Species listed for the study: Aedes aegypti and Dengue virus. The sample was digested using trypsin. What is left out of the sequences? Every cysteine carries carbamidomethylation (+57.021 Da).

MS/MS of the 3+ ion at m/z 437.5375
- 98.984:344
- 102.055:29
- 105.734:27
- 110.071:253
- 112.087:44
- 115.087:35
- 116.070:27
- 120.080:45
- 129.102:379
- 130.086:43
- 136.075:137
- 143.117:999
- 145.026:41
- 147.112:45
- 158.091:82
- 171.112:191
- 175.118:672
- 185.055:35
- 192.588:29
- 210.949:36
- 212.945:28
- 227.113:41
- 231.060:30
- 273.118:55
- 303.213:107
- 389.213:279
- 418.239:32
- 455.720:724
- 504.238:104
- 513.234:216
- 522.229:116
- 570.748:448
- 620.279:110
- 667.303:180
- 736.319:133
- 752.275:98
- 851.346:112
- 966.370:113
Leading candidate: AVDDSRYDVDR
How sure: almost certain, 99%
PTMs: none | Calculated mass: 1309.5899 Da | Error: +0.6 ppm | Share of listed intensity explained: 68% | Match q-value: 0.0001 | Observed mass: 1309.591 Da
Explained peaks:
- y1 +R, 175.118
- y3 +VD, 389.213
- y4 +D, 504.238
- y5 +Y, 667.303
- y7(2+) +SR, 455.720
- y8(2+) +D, 513.234
- y9(2+) +D, 570.748
- y10(2+) +V, 620.279
- b2 +AV, 171.112
- y1-NH3, 158.091
- y2-NH3, 273.118
- a2, 143.117
- int. DD, 231.060
- int. DSRY, 522.229
- immonium R-NH3, 112.087
- immonium Y, 136.075